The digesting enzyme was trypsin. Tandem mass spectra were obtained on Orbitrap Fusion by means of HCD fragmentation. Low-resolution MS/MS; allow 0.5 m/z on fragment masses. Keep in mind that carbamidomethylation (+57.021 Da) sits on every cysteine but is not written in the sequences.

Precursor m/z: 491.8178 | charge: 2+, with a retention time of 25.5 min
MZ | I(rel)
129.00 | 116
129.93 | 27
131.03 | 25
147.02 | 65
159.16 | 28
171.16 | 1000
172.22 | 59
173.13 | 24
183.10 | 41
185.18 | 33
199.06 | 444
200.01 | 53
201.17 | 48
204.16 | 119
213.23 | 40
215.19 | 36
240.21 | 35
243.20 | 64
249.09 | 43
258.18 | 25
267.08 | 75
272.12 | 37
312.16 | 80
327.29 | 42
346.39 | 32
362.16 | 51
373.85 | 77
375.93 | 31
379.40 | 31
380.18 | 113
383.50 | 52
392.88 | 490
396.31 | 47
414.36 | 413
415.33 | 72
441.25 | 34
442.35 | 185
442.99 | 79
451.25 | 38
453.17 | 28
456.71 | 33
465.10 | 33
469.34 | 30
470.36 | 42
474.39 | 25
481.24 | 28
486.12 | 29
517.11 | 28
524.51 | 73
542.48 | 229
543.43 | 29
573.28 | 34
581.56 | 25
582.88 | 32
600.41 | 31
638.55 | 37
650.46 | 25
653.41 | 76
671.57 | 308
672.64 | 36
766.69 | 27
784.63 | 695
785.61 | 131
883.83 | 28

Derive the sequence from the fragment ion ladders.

Charge 2+ and m/z 491.8178 put the neutral mass of the precursor at 981.621 Da.

y series read C-terminus first; origin at water plus a proton (19.018):
y1 147.02: +128.00 = K/Q
y2 204.16: +57.14 = G
y4 414.36: +210.20 = perhaps L/I + P (order unknown)
y5 542.48: +128.12 = K/Q
y6 671.57: +129.09 = E
y7 784.63: +113.06 = L/I
Delta (MH+ - last y): 198.00 = perhaps P + T, or V + V (order unknown)

Here is the b series, read from the N-terminus and starting from a proton (1.007):
b2 199.06: +198.05 = perhaps P + T, or V + V (order unknown)
b3 312.16: +113.10 = L/I
b4 441.25: +129.09 = E

What the steps support is [gap 198.05]LE(K/Q)[gap 210.20]G(K/Q); they leave the rest open. L is written for L/I.

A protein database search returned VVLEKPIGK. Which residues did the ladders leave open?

The gap of 198.05 is VV, calculated 198.137.
The gap of 210.20 is PI, calculated 210.137.
Whole peptide: calculated 981.622 Da, measured 981.621.

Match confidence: 0.99
Peaks accounted for: 129.00: y1-H2O, 147.02: y1, 171.16: a2, 199.06: b2, 204.16: y2, 312.16: b3, 392.88: y7²⁺, 414.36: y4, 415.33: y4+i, 441.25: b4, 442.35: y8²⁺, 542.48: y5, 543.43: y5+i, 653.41: y6-H2O, 671.57: y6, 672.64: y6+i, 784.63: y7, 785.61: y7+i